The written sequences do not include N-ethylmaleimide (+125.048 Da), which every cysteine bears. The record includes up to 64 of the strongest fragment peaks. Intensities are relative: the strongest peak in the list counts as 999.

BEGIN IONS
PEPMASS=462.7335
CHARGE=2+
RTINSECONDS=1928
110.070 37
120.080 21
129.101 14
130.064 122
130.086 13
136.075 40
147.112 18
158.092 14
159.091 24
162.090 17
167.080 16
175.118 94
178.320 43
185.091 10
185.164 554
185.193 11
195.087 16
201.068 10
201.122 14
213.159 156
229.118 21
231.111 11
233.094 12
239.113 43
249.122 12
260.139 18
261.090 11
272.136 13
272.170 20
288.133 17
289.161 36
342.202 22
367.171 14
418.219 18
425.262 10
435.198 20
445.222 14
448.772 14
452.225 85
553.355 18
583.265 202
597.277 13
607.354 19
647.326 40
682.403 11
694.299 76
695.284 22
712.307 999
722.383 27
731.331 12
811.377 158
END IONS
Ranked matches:
#1 LVEMYNR, probability 0.99
Elemental formula: C40H65N11O12S | Calculated mass: 923.4535 Da | Mass error: -1.1 ppm | Explained intensity: 78% | Backbone bonds with an ion: 6 of 6 | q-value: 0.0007
Annotated peaks: imm. Y at 136.08 | y1-NH3+ at 158.09 | y1+ at 175.12 | a2+ at 185.16 | internal VE-CO at 201.12 | b2+ at 213.16 | internal VE at 229.12 | internal EM-CO at 233.09 | internal EM at 261.09 | y2-NH3+ at 272.14 | y2+ at 289.16 | b3+ at 342.20 | y3-NH3+ at 435.20 | y3+ at 452.23 | y4+ at 583.27 | y5-H2O+ at 694.30 | y5-NH3+ at 695.28 | y5+ at 712.31 | y6+ at 811.38

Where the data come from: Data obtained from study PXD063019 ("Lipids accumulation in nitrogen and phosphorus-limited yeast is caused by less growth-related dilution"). Organisms in this study: Yarrowia lipolytica and Rhodotorula toruloides. Experimental condition: strain: IFO0880; material: cells; method: label-free data-dependent acquisition, Orbitrap Fusion Lumos. Proteins were proteolysed with trypsin. Fragmentation method: HCD.